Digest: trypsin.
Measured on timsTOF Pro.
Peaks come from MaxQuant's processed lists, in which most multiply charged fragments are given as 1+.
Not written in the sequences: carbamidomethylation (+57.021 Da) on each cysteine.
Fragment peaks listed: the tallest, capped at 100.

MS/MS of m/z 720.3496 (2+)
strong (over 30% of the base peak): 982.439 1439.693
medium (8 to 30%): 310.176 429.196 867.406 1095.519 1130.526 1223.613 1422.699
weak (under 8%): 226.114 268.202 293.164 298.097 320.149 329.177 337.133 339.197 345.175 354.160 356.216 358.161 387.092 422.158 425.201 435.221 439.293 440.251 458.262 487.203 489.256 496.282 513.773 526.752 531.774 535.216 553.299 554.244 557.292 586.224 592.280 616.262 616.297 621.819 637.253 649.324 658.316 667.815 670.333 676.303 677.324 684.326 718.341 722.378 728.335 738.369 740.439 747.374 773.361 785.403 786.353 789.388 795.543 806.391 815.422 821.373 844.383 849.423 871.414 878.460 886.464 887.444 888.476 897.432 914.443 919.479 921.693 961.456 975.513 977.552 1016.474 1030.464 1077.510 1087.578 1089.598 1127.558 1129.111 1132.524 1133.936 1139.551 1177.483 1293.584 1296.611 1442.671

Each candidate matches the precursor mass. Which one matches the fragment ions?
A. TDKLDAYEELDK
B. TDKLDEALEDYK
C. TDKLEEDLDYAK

It is B, TDKLDEALEDYK. Ion matches (b and y): 7 for A, 14 for B and 6 for C.

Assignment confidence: very high
Assigned peaks:
y2	310.176
y3	425.201
y4	554.244
y6	738.369
y7	867.406
y8	982.439
y9	1095.519
y10	1223.613
b3	345.175
b4	458.262
b7	773.361
b8	886.464
b10	1130.526
b11	1293.584
y5-H2O	649.324
y9-H2O	1077.510
b4-H2O	440.251
b6-H2O	684.326
b8-NH3 2+	435.221
parent	1439.693
LDE internal	358.161
LDEA internal	429.196